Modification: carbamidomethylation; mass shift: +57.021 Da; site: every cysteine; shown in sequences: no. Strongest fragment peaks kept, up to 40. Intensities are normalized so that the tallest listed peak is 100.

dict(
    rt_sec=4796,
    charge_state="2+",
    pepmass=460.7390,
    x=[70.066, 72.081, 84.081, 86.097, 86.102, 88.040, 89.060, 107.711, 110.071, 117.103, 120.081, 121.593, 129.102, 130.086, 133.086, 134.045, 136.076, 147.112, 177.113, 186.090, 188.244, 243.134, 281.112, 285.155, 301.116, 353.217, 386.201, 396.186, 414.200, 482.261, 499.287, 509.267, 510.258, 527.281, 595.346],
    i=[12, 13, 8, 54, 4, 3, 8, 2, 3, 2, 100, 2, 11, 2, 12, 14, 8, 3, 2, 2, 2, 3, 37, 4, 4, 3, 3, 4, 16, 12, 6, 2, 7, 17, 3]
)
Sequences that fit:
  IEGNLIFD	almost certain
Chemical formula: C42H65N9O14
Backbone bonds with an ion: 5 of 7
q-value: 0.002
Species: Homo sapiens
Peptide ends: one end was not made by the enzyme
Order taken from the database: I1-E2, G3-N4
Fragment ions: {"imm(L/I)": 86.097, "imm(D)": 88.040, "imm(F)": 120.081, "y1+": 134.045, "b2+": 243.134, "y2+": 281.112, "int(GNL)": 285.155, "int(EGN)": 301.116, "a4+": 386.201, "b4-H2O+": 396.186, "b4+": 414.200, "a5+": 499.287, "b5-H2O+": 509.267, "b5-NH3+": 510.258, "b5+": 527.281}

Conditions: Sampled organism(s): Homo sapiens. The proteins underwent trypsin digestion. The spectra were recorded on Q Exactive HF.